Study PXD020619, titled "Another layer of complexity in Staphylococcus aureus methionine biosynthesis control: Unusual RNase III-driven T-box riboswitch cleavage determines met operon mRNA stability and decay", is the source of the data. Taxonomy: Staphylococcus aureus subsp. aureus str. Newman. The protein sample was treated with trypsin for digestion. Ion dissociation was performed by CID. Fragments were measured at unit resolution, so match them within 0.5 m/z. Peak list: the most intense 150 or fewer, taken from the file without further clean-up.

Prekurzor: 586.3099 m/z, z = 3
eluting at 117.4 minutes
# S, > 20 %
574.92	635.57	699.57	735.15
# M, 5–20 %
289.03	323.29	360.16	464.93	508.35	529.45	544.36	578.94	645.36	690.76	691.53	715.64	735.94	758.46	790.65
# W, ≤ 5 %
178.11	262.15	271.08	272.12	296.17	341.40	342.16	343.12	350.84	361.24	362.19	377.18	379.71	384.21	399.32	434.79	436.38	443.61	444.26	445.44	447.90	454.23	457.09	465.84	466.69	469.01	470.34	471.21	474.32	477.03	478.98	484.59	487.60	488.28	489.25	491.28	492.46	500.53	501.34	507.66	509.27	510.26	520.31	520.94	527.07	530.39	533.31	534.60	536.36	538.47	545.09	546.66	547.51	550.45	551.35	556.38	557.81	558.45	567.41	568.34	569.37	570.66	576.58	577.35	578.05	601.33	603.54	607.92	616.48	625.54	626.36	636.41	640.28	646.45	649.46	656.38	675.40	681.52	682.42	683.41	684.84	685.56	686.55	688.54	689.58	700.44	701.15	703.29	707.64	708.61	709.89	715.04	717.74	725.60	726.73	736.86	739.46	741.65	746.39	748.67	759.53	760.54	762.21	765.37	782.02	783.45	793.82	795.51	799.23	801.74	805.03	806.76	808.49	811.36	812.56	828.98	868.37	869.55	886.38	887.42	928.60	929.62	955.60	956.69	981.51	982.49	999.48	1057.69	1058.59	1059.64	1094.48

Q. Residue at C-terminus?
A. Arginine (R).

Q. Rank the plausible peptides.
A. C(cam)QAQLVEGLIHFVSR (very strong)

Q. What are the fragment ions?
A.
735.15: y13^2
635.57: y11^2
699.57: y12^2
645.36: y5
464.93: y8^2
529.45: y9^2
508.35: y4
578.94: y10^2
323.29: y5^2
758.46: y6
289.03: b2
360.16: b3
436.38: y7^2
646.45: y5 isotope
759.53: y6 isotope
509.27: y4 isotope
379.71: y6^2
272.12: b2-17
471.21: b4-17
928.60: y8
625.54: b11^2
999.48: b9
1057.69: y9
981.51: b9-18
886.38: b8
488.28: b4
683.41: b6-17
929.62: y8 isotope
982.49: b9-18 isotope
887.42: b8 isotope
489.25: b4 isotope

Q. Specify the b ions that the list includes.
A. b2, b3, b4, b8, b9 and b11.

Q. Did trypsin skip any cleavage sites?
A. None were missed.